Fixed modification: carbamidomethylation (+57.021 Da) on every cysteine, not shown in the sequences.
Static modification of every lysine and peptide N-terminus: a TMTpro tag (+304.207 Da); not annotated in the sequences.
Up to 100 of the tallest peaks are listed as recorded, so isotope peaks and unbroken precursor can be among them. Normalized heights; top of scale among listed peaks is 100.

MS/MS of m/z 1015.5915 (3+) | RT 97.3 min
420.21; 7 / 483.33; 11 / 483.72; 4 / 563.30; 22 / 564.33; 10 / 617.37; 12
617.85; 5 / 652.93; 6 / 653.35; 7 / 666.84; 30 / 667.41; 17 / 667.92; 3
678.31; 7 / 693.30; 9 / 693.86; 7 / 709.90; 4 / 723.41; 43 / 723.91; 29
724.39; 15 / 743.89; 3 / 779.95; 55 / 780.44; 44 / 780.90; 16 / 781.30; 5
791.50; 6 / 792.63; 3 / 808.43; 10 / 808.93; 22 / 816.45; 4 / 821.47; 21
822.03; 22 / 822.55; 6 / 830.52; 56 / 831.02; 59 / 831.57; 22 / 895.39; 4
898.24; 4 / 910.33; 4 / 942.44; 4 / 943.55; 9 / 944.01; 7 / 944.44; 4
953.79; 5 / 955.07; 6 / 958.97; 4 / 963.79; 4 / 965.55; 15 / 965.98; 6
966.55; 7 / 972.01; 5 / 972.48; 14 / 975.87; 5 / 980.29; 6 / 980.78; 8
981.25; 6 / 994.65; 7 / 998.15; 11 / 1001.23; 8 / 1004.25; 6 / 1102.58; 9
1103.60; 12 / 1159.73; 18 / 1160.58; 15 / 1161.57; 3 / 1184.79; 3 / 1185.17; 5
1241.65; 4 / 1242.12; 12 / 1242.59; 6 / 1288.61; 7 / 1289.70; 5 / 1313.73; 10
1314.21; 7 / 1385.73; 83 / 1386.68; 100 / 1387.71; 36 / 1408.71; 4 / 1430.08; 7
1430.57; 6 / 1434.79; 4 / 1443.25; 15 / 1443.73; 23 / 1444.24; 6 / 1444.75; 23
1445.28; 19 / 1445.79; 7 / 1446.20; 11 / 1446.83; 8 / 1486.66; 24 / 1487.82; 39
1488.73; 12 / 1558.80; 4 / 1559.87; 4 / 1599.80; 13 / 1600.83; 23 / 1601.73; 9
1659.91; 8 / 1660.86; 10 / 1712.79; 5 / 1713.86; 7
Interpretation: DLKPGNVLLTPEGPTLIDFGIAR
Probability correct: 99%
Formula: C127[13C]14H232N30[15N]4O39
Observed mass: 3043.753 Da
Order taken from the database: L2-K3, P4-N6, P14-I17, F19-R23
Marked peaks:
420.21: b1+
483.33: b3++
563.30: y5+
564.33: y5+ M+1
617.37: b6++
666.84: b7++
678.31: y6+
693.30: y13++
723.41: b8++
743.89: y14++
779.95: b9++
831.02: b10++
943.55: b12++
965.55: b3+
972.48: b13++
1102.58: y10+
1159.73: y11+
1160.58: y11+ M+1
1242.12: b18++
1288.61: y12+
1289.70: y12+ M+1
1313.73: y22++
1385.73: y13+
1486.66: y14+
1599.80: y15+
1659.91: b10+
1660.86: b10+ M+1
1712.79: y16+

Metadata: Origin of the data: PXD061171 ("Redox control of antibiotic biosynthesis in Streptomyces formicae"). organism=Streptomyces formicae. Sample conditions: material: whole-cell biomass; medium: SFM agar; time: 5 days growth. Proteins were cut into peptides with trypsin. The fragmentation method was CID, and the measurements were made on Orbitrap Eclipse. Fragments were measured at unit resolution, so match them within 0.5 m/z.